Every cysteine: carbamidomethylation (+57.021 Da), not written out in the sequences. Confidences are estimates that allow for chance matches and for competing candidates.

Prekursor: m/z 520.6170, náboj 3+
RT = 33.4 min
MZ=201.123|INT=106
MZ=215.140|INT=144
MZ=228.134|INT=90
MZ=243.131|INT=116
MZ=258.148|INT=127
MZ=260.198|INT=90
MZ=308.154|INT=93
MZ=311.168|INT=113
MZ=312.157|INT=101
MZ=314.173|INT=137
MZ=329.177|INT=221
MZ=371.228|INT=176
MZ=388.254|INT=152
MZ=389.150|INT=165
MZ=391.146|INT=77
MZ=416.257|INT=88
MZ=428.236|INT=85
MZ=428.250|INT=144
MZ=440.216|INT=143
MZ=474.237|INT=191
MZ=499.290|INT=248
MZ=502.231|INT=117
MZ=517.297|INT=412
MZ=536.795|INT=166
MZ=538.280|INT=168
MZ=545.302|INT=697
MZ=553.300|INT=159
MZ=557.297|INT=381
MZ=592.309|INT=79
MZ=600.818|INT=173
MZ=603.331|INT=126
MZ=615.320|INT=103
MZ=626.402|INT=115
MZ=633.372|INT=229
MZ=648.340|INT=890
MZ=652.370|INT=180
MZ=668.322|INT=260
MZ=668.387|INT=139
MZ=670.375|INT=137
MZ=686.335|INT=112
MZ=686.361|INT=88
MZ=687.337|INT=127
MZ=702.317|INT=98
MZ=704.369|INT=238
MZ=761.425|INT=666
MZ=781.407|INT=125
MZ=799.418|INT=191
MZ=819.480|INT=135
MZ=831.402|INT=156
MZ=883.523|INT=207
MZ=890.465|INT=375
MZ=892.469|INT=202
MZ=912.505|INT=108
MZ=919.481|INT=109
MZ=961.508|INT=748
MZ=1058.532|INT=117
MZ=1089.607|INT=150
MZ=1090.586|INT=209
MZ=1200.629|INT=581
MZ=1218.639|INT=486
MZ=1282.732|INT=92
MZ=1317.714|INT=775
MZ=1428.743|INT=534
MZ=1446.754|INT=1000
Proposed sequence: LEVEKAEIMEQIK (confidence 0.99)
Formula: C68H118N16O23S; Calculated mass: 1558.8276 Da; Matched intensity: 66%; Backbone bonds with an ion: 11 of 12; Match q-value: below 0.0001; Source protein: UPF0335 protein CCNA_03428 (CCNA_03428, B8H4R9); Organism: Caulobacter vibrioides; Precursor neutral mass: 1558.829 Da; Residues whose order the peaks leave open: I12-K13
Peak identities:
260.198,y2
388.254,y3
517.297,y4
648.340,y5
761.425,y6
890.465,y7
961.508,y8
1089.607,y9
545.302,y9++
1218.639,y10
1317.714,y11
1446.754,y12
243.131,b2
670.375,b6
799.418,b7
912.505,b8
371.228,y3-NH3
499.290,y4-H2O
536.795,y9-NH3++
1200.629,y10-H2O
600.818,y10-H2O++
1428.743,y12-H2O
652.370,b6-H2O
781.407,b7-H2O
215.140,a2
314.173,internal-AEI
389.150,internal-MEQ
428.250,internal-VEKA
502.231,internal-IMEQ

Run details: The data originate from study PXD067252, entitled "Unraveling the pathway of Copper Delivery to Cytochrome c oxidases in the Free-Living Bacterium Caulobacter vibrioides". Derived from Caulobacter vibrioides NA1000. The sample: strain: NA1000; material: whole cells. The proteins had been digested by trypsin. The mass spectrometer was timsTOF Pro.